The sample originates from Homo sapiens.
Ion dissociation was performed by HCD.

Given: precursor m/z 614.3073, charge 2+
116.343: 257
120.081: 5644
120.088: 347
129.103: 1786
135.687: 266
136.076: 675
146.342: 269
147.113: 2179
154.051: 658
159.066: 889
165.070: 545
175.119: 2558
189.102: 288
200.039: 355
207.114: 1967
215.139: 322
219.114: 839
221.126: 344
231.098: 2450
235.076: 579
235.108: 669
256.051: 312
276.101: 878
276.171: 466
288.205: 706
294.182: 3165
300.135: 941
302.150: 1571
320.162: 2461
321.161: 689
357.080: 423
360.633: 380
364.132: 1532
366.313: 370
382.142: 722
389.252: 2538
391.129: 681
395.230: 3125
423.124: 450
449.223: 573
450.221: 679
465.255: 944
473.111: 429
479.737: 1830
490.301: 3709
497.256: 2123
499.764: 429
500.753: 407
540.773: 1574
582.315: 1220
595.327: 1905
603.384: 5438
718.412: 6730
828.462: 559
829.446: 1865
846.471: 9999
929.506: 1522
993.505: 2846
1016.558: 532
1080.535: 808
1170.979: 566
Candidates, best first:
- FSM[+15.9949]QDLTTIR | 0.99
PTMs: oxidation on M3
Molecular formula: C52H86N14O18S
Calculated monoisotopic mass: 1226.5965 Da
Bond coverage: 9 of 9
Order taken from the database: none
Marked peaks: 120.081 [imm. F]; 175.119 [y1]; 207.114 [a2]; 215.139 [LT internal]; 235.076 [SM[+15.9949] internal]; 235.108 [b2]; 276.101 [M[+15.9949]Q internal]; 288.205 [y2]; 364.132 [b3-H2O]; 382.142 [b3]; 389.252 [y3]; 391.129 [M[+15.9949]QD internal]; 465.255 [y8-CH4SO++]; 490.301 [y4]; 497.256 [y8++]; 540.773 [y9++]; 603.384 [y5]; 718.412 [y6]; 828.462 [y7-H2O]; 829.446 [y7-NH3]; 846.471 [y7]; 929.506 [y8-CH4SO]; 993.505 [y8]; 1080.535 [y9]